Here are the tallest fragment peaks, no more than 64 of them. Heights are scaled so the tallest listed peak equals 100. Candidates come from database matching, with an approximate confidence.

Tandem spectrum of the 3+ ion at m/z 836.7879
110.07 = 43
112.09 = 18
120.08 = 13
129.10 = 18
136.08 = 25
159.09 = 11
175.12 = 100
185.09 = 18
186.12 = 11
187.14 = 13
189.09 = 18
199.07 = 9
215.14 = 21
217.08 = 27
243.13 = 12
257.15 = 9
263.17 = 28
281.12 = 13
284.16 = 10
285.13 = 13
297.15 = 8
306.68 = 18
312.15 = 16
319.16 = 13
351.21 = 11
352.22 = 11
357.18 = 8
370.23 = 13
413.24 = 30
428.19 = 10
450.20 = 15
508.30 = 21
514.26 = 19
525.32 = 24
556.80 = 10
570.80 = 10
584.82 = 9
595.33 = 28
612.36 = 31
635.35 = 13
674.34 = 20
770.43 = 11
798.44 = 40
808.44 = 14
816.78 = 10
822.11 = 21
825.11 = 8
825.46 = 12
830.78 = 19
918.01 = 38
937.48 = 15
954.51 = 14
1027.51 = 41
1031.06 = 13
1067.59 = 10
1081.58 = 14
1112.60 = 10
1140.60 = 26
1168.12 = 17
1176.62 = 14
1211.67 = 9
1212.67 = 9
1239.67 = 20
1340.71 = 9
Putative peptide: DTLTSRPAQGIVTTLENVSPPRR
Est. probability: 0.99
Other candidates: nothing close
Modified residues: none
Formula: C106H182N34O36
Calculated mass: 2507.3456 Da
Precursor error: -1.5 ppm
Explained intensity: 73%
Bond coverage: 13 of 22
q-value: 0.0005
Species: Equus caballus
Measured neutral mass: 2507.342 Da
Peak assignments: y1 at 175.12 | y4 at 525.32 | y4^2+ at 263.17 | y5 at 612.36 | y5^2+ at 306.68 | y7 at 825.46 | y7^2+ at 413.24 | y8 at 954.51 | y9 at 1067.59 | y10^2+ at 584.82 | y11^2+ at 635.35 | y17^2+ at 918.01 | y22^3+ at 798.44 | b2 at 217.08 | b6 at 674.34 | b10 at 1027.51 | b10^2+ at 514.26 | b11 at 1140.60 | b11^2+ at 570.80 | b12 at 1239.67 | b13 at 1340.71 | y4-17 at 508.30 | y5-17 at 595.33 | y7-17 at 808.44 | y8-17 at 937.48 | y19-17^2+ at 1031.06 | y20-17^2+ at 1081.58 | b2-18 at 199.07 | b3-18 at 312.15 | a2 at 189.09 | a11 at 1112.60 | a12 at 1211.67 | precursor-18^3+ at 830.78 | SP internal at 185.09 | TL-28 internal at 187.14 | TL internal at 215.14 | LE internal at 243.13 | VSP internal at 284.16 | PAQ internal at 297.15 | PPR internal at 351.21 | LEN internal at 357.18 | Imm-R-17 at 112.09 | a12 iso1 at 1212.67

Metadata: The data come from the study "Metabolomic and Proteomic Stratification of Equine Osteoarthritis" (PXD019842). This one is from Equus caballus. Recorded for this sample: material: synovial fluid; extract: ProteoMiner depleted. The protease here was trypsin. Mass spectrometer: Q Exactive.